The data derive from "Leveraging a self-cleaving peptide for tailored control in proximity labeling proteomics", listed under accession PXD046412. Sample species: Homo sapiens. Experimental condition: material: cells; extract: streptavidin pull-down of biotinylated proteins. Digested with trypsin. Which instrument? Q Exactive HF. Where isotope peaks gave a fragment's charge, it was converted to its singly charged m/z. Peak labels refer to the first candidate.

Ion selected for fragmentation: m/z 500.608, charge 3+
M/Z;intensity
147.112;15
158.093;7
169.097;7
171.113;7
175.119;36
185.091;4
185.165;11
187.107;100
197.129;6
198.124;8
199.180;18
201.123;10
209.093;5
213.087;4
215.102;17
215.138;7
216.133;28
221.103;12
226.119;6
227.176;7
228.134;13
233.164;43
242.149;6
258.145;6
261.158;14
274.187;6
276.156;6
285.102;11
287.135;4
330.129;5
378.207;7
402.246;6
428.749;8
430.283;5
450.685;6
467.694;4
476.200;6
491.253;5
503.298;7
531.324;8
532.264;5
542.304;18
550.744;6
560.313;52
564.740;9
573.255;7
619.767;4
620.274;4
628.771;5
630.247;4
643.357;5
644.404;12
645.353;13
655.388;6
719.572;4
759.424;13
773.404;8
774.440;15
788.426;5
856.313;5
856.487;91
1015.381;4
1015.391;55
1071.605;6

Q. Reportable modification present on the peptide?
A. Modifications to report: none.

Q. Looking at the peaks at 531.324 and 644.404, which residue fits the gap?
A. Difference 113.080, in line with leucine or isoleucine (L/I) (residue mass 113.084).

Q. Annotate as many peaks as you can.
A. a2 (187.107), y8 (856.487), y1 (175.119), b2 (215.102), y6 (644.404), y8^2 (428.749), y5 (531.324), y1-NH3 (158.093), y10 (1071.605), b3 (330.129), y4 (430.283), y12^2 (643.357)

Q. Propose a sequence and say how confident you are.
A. DVDVSKPDLTAALR
ID confidence: 99%
Other possibilities: nothing close

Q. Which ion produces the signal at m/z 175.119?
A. Peak at m/z 175.119, assigned y1: the last residue (R), charge 1+.

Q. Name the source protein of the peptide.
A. Vimentin (VIM, P08670), residues 257 to 270.

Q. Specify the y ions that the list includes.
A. y1, y4, y5, y6, y8, y10 and y12.